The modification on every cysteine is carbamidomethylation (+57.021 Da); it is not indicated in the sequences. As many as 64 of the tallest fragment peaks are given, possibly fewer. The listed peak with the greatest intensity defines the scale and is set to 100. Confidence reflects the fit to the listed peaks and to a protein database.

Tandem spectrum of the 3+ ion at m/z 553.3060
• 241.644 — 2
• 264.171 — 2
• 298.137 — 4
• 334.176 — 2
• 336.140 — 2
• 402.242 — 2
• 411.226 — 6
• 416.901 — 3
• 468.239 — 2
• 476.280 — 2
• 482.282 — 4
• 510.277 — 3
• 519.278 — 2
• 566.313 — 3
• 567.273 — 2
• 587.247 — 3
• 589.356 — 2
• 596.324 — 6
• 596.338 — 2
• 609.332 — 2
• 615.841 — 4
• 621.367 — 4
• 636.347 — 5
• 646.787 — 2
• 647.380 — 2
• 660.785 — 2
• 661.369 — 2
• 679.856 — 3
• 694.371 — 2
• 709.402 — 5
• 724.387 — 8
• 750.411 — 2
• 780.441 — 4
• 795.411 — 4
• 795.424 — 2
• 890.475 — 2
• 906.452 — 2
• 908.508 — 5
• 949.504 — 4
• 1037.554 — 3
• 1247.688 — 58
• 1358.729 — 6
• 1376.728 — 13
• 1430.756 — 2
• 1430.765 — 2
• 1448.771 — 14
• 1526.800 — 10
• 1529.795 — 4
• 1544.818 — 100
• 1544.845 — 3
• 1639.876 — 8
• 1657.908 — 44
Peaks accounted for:
m/z 241.644: y4^2
m/z 264.171: b3-H2O
m/z 411.226: b4
m/z 482.282: y4
m/z 510.277: y9-H2O^2
m/z 519.278: y9^2
m/z 596.324: y5
m/z 615.841: y11-NH3^2
m/z 621.367: b6
m/z 679.856: y12-H2O^2
m/z 709.402: y6
m/z 724.387: y13^2
m/z 750.411: b7
m/z 780.441: y7
m/z 908.508: y8
m/z 949.504: b9
m/z 1037.554: y9
m/z 1247.688: y11
m/z 1358.729: y12-H2O
m/z 1376.728: y12
m/z 1430.756: y13-NH3
m/z 1526.800: y14-H2O
m/z 1544.818: y14
m/z 1657.908: p
Likeliest peptide: LPAEPLEQALNHLGR
Estimated probability: 99%
Error: +0.9 ppm
Explained intensity: 78%
Observed mass: 1656.896 Da
Residues whose order the peaks leave open: P5-L6, H12-R15

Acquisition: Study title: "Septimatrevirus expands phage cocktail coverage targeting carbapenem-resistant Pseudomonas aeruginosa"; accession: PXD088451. Enzyme: trypsin. What were the spectra measured on? timsTOF HT.